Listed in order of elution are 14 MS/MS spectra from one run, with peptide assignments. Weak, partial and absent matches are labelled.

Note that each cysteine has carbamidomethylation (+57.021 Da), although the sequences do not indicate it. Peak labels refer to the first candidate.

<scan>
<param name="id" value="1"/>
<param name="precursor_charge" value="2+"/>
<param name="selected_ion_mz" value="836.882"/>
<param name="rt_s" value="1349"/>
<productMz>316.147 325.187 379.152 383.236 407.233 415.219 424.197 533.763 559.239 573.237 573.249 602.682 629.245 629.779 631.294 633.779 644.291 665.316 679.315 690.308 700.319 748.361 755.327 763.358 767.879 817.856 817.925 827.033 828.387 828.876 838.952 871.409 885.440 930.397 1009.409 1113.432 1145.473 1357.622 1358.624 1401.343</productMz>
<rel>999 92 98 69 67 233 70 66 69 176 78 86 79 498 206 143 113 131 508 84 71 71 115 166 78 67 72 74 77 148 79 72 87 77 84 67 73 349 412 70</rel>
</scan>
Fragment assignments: y3 +PAE 316.147 | y4 +V 415.219 | b11 1145.473 | b11^2 573.237 | b12^2 +L 629.779 | b13 +V 1357.622 | b13^2 679.315 | b15^2 +PA 763.358 | int GHLV 407.233 | b13 M+1 1358.624
Proposed sequence: KEAFGSTDDGHLVPAE
Confidence: likely, 75%

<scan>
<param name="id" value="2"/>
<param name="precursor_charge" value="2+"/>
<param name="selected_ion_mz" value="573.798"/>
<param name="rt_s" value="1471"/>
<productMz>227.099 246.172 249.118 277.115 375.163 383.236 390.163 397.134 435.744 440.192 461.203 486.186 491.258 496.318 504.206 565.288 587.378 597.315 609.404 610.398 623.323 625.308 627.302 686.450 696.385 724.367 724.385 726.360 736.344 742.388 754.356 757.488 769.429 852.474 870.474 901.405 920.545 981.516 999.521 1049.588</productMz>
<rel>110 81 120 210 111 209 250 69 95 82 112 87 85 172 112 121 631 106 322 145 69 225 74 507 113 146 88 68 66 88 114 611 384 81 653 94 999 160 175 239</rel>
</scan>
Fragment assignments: y3 +HVK 383.236 | y4 +L 496.318 | y5 +L 609.404 | y6 +C 769.429 | y7 +T 870.474 | y7^2 435.744 | y8 +E 999.521 | b2 +FE 277.115 | b7 901.405 | y7-H2O 852.474 | y8-H2O 981.516 | y8-H2O^2 491.258 | a2 249.118 | prec-NH3^2 565.288 | int TCL 375.163 | int ETCL 504.206
Proposed sequence: FETCLLHVK
Confidence: near certain, 99%
Modified residues: only the fixed ones
Chemical formula: C52H83N13O14S
Calculated monoisotopic mass: 1145.5903 Da
Termini: one end was not made by the enzyme
Stretches of unproven order: V8-K9

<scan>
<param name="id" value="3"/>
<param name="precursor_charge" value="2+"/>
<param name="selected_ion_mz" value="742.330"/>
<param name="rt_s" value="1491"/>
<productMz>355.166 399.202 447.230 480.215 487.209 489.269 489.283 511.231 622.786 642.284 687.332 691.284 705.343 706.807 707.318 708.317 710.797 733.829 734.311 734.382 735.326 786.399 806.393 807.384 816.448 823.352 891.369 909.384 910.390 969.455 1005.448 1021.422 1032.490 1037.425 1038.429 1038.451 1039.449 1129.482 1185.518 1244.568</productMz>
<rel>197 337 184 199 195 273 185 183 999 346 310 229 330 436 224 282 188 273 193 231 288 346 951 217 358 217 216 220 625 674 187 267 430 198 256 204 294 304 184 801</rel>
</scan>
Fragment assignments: y4 489.269 | y6 +TN[Deamidated] 705.343 | y7 +T 806.393 | y8 +Y 969.455 | y9 +C 1129.482 | y11^2 +PW 706.807 | b3 +APW 355.166 | y6-H2O 687.332
Proposed sequence: APWCYTTN[Deamidated]SQVR
Confidence: very likely, 95%
Modified residues: deamidation on N8
Chemical formula: C64H94N18O21S
Calculated monoisotopic mass: 1482.6562 Da
Stretches of unproven order: P2-W3, T7-N8, S9-R12

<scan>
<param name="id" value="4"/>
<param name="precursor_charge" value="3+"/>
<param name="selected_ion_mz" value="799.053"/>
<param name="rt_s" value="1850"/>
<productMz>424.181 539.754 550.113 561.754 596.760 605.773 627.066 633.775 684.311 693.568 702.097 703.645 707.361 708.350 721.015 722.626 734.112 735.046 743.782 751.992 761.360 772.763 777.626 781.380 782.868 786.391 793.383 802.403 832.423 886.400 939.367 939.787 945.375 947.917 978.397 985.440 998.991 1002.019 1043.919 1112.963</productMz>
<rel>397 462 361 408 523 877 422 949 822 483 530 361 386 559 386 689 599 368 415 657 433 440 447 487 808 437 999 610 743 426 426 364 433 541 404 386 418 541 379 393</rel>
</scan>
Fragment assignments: -
Proposed sequence: none found

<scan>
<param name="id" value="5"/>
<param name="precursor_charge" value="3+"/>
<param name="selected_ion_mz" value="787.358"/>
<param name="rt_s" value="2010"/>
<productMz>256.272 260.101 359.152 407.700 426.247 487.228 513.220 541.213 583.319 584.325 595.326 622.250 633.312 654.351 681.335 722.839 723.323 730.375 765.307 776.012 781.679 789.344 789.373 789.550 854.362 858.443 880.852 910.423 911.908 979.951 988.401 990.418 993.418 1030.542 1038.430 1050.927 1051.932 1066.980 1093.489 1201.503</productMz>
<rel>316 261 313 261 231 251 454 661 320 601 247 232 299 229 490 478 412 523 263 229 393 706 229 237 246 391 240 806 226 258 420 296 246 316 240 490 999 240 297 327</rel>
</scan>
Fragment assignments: y6 730.375 | y7 +Q 858.443 | y9 +TA 1030.542 | y18^2 910.423 | b5 541.213 | b12 1038.430 | b13 +Y 1201.503 | b20^2 993.418 | b21^2 +D 1050.927 | b8-NH3 765.307 | a5 513.220 | prec-NH3^3 781.679
Proposed sequence: SGMQHPGSAGGAYETAQHFADIK
Confidence: very likely, 90%
Modified residues: none
Chemical formula: C101H150N30O34S
Calculated monoisotopic mass: 2359.0651 Da
Termini: one end was not made by the enzyme
Stretches of unproven order: S1-H5, P6-A12, T15-A16, H18-A20, I22-K23

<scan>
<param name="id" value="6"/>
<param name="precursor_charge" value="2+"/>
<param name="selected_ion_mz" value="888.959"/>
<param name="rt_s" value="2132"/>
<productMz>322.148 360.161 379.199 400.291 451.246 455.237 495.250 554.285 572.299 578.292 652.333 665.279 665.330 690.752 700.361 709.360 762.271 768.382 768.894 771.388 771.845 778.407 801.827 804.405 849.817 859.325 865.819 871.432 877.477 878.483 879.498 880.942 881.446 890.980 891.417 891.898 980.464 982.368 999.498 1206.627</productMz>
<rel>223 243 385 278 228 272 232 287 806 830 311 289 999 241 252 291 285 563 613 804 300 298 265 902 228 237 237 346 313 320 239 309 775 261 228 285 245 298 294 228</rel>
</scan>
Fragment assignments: y5 572.299 | y6 +Q 700.361 | y7 +A 771.388 | y9 +VE 999.498 | y14^2 768.382 | b4 379.199 | b6 +AQ 578.292 | b7 +S 665.330 | b8 +L 778.407 | b9 +V 877.477 | y5-H2O 554.285 | b10-NH3^2 495.250 | b9 M+1 878.483
Proposed sequence: AVAHAQSLVEAQPNVDK
Confidence: very likely, 90%
Modified residues: none
Chemical formula: C76H125N23O26
Calculated monoisotopic mass: 1775.9166 Da
Termini: one end was not made by the enzyme
Stretches of unproven order: A1-A3, A5-Q6, P13-K17

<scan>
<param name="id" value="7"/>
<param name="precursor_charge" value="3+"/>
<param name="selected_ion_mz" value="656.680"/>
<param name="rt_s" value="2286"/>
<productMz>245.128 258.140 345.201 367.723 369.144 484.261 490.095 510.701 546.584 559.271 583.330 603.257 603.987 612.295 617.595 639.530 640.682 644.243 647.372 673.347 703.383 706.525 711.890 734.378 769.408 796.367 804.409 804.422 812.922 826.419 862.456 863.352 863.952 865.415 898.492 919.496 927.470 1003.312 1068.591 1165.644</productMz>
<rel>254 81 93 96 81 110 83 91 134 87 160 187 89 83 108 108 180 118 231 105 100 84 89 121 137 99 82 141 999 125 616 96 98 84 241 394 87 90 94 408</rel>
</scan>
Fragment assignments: y9 898.492 | y11 +GI 1068.591 | y12 +P 1165.644 | y12^2 583.330 | y13^2 +K 647.372 | y14^2 +E 711.890 | y15^2 +D 769.408 | y16^2 +S 812.922 | y17^2 +V 862.456 | b2 +ML 245.128 | y2-NH3 258.140 | y14-NH3^2 703.383 | y16-NH3^2 804.409
Proposed sequence: MLVSDEKPGIGGEPLLGQK
Confidence: very likely, 90%
Modified residues: none
Chemical formula: C86H146N22O28S
Calculated monoisotopic mass: 1967.0398 Da
Termini: one end was not made by the enzyme
Stretches of unproven order: M1-L2, G9-I10, G11-K19

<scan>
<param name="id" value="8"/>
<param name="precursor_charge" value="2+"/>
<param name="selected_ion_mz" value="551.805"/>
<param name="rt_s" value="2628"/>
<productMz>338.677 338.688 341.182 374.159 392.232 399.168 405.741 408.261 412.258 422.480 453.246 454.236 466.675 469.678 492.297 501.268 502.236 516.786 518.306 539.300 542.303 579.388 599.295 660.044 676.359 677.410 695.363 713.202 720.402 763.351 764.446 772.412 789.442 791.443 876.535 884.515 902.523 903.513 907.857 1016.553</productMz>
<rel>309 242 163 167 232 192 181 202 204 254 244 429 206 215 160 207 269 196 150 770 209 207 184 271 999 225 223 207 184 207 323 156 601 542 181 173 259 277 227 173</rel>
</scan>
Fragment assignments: y4 539.300 | y5 +H 676.359 | y5^2 338.688 | y6 +I 789.442 | y7 +L 902.523 | b7 791.443 | y6-NH3 772.412
Proposed sequence: AELIHLNHR
Confidence: near certain, 99%
Modified residues: none
Chemical formula: C48H79N17O13
Calculated monoisotopic mass: 1101.6043 Da
Termini: one end was not made by the enzyme
Stretches of unproven order: A1-E2, L6-N7, H8-R9

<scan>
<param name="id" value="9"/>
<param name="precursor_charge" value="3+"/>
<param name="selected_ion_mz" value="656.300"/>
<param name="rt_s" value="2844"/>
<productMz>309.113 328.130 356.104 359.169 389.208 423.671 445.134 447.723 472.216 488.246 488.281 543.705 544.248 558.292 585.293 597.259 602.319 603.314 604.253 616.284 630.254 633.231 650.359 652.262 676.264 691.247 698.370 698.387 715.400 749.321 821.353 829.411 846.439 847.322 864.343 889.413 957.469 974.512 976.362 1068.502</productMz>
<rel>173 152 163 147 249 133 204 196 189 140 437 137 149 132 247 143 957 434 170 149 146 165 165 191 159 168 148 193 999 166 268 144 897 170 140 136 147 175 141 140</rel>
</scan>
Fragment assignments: y3 +QNK 389.208 | y4 +V 488.281 | y5 +N 602.319 | y6 +L 715.400 | y7 +M 846.439 | y8 +Q 974.512 | b6 749.321 | b7 +D 864.343 | y5-NH3 585.293 | y6-NH3 698.387 | y7-NH3 829.411 | y8-NH3 957.469 | b5-NH3 633.231 | b7-NH3 847.322 | b7-H2O^2 423.671 | b8-NH3 976.362 | int MLN 359.169
Proposed sequence: MSMK[Carbamyl]EVDEQMLNVQNK
Confidence: likely, 70%
Could also be: [Carbamyl]-MSMKEVDEQMLNVQNK - long shot, 15%

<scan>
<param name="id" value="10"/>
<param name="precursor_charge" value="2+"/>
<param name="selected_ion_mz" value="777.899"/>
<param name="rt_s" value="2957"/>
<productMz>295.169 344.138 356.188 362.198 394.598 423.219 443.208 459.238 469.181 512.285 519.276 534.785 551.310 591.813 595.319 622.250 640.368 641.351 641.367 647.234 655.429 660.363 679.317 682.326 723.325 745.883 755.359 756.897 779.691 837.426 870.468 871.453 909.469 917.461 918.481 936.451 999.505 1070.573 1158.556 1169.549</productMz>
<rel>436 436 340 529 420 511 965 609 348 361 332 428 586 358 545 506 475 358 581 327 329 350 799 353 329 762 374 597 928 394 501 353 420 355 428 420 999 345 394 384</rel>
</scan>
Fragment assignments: y3 +FEK 423.219 | y6 +YLK[Carbamyl] 870.468 | y7 +E 999.505 | b4 443.208
Proposed sequence: VVEDIEYLK[Carbamyl]FEK
Confidence: long shot, 30%
Could also be: VVEDIEYLKFEK[Carbamyl] - long shot, 10%

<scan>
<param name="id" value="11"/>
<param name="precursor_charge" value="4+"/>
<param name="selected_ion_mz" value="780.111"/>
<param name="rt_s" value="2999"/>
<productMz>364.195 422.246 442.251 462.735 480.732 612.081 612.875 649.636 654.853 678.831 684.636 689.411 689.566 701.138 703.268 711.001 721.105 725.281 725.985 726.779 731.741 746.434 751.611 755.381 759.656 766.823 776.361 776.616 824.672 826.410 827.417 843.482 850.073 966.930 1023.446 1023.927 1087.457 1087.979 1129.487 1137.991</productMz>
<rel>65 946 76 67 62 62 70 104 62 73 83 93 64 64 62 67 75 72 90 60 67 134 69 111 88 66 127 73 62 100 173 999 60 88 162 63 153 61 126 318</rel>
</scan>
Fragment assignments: y7 689.411 | y8 +G 746.434 | y9 +P 843.482 | y9^2 422.246 | b6 755.381 | b7 +A 826.410 | b18^2 1087.457 | b19^2 +T 1137.991
Proposed sequence: LCDRPLAPS[Phospho]PPKLCEDDETPGALSGLTK
Confidence: toss-up, 55%

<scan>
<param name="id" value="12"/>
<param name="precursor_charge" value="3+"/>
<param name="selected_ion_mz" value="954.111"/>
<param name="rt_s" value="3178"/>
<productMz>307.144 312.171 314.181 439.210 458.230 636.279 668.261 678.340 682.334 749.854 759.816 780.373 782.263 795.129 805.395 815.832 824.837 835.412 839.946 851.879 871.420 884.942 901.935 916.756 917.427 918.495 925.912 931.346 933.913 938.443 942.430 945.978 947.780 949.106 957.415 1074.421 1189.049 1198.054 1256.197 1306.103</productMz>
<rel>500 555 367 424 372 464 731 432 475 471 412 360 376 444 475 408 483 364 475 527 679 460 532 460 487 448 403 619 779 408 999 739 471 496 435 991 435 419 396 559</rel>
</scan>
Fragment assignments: y7 805.395 | y8 +I 918.495 | b6 668.261 | b11^2 636.279 | b13^2 +NI 749.854 | y16-NH3^2 884.942 | y21-NH3^2 1189.049
Proposed sequence: [Carbamyl]-AHSQNSMEFPVNINTTQITTAYGHR
Confidence: long shot, 25%

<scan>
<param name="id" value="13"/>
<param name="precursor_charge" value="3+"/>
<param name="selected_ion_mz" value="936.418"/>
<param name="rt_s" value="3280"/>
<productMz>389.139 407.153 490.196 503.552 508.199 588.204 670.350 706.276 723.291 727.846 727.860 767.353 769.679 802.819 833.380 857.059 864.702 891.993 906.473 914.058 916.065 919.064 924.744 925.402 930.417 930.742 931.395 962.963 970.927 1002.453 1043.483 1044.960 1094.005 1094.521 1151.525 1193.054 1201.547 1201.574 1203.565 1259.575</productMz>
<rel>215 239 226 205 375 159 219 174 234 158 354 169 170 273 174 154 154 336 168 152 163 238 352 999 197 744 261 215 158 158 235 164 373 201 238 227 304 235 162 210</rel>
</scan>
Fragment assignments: y11^2 670.350 | y12^2 +N[Deamidated] 727.860 | y16^2 962.963 | b3 +EYN 407.153 | b4 +T 508.199 | b6 +NT 723.291 | b3-H2O 389.139 | b4-H2O 490.196 | prec-H2O^3 930.417 | prec-NH3^3 930.742
Proposed sequence: EYNTNTCDQNLN[Deamidated]HCLELIEQVAK
Confidence: toss-up, 45%
Could also be: EYNTNTCDQN[Deamidated]LNHCLELIEQVAK - long shot, 10%

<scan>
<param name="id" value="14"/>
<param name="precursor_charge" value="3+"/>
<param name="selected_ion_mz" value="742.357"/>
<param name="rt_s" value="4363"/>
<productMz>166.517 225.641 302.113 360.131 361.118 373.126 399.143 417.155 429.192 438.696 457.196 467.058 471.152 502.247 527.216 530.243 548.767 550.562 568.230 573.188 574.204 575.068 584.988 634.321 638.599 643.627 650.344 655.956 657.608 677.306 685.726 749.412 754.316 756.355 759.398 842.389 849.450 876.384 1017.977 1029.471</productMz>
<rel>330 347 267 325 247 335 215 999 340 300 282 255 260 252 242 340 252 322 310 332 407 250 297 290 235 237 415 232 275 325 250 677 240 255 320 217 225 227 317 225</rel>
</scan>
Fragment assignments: y6 650.344 | y7 +V 749.412 | b4 417.155 | b5 +I 530.243 | b6 +F 677.306 | b4-H2O 399.143 | a5 502.247 | int ALED 429.192 | int DNQV 457.196
Proposed sequence: GTEEIFQALEDNQVALSTMK via the M+1 peak
Confidence: very likely, 85%
Modified residues: none
Chemical formula: C95H154N24O35S
Calculated monoisotopic mass: 2223.0729 Da
Stretches of unproven order: G1-E4, Q7-Q13, A15-K20

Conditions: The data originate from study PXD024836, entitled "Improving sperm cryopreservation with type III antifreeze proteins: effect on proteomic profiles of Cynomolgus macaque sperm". The sample: organism: Macaca fascicularis; material: sperm. The digest was prepared with trypsin. The mass spectrometer was timsTOF Pro.